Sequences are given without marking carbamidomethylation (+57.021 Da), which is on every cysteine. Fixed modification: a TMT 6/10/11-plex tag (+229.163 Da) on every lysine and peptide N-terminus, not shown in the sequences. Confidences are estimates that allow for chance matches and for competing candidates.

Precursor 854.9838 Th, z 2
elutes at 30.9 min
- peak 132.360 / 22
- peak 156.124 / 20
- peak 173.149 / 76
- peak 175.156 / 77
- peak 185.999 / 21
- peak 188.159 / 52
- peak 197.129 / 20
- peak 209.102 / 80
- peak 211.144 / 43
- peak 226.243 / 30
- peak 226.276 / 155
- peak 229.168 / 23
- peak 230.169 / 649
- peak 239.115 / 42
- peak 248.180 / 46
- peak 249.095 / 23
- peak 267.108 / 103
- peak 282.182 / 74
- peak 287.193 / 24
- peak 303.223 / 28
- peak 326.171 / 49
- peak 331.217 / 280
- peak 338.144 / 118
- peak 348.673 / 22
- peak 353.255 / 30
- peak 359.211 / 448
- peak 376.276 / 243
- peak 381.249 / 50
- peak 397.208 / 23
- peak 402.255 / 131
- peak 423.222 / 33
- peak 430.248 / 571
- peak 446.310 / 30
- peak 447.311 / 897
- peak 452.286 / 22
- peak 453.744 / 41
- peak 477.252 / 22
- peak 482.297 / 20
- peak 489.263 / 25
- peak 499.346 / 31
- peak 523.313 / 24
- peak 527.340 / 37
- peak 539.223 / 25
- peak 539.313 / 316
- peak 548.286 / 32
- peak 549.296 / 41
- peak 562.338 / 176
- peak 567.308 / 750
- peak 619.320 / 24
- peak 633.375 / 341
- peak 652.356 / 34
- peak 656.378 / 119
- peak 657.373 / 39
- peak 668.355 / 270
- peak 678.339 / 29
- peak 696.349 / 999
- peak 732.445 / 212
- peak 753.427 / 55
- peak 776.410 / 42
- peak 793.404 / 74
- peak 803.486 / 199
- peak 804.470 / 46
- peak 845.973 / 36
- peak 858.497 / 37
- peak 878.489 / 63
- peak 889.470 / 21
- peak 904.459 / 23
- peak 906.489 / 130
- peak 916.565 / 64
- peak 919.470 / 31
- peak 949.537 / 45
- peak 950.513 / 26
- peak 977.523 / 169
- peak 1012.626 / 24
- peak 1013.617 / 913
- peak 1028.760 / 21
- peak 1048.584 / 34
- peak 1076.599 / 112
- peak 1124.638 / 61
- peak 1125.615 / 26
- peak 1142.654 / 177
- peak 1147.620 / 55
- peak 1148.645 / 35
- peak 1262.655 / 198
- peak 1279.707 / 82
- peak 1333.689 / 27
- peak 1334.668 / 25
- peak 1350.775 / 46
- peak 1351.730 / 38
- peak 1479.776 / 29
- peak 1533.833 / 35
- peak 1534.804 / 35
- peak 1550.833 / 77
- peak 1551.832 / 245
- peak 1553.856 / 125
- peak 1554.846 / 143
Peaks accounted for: {"376.276": "y1 +K", "447.311": "y2 +A", "562.338": "y3 +D", "633.375": "y4 +A", "732.445": "y5 +V", "803.486": "y6 +A", "916.565": "y7 +L", "1013.617": "y8 +P", "1142.654": "y9 +E", "1279.707": "y10 +H", "359.211": "b1 +E", "430.248": "b2 +A", "567.308": "b3 +H", "696.349": "b4 +E", "793.404": "b5 +P", "906.489": "b6 +L", "453.744": "b6++", "977.523": "b7 +A", "489.263": "b7++", "1076.599": "b8 +V", "1147.620": "b9 +A", "1262.655": "b10 +D", "1333.689": "b11 +A", "1124.638": "y9-H2O", "549.296": "b3-H2O", "678.339": "b4-H2O", "331.217": "a1", "402.255": "a2", "539.313": "a3", "668.355": "a4", "878.489": "a6", "845.973": "precursor-H2O++", "209.102": "int. AH", "211.144": "int. PL", "239.115": "int. HE-CO", "249.095": "int. HE-H2O", "267.108": "int. HE", "282.182": "int. PLA", "338.144": "int. AHE", "381.249": "int. PLAV", "452.286": "int. PLAVA", "230.169": "whole tag"}
Candidate: EAHEPLAVADAK, almost certain
PTMs: only the fixed ones
Mass error: -1.8 ppm
Share of listed intensity explained: 79%
Bonds covered: 11 of 11
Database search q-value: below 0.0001
Precursor neutral mass: 1707.953 Da
Residues the ladder does not order: none

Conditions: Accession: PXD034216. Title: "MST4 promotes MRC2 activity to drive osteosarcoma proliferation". In terms of species, the sample is from Homo sapiens. The sample: strain: SaOS-2; material: osteosarcoma cells; tmt mix: MST4 overexpression and empty vector control, three replicates each. Digestion: trypsin. Setup: Orbitrap Fusion, HCD.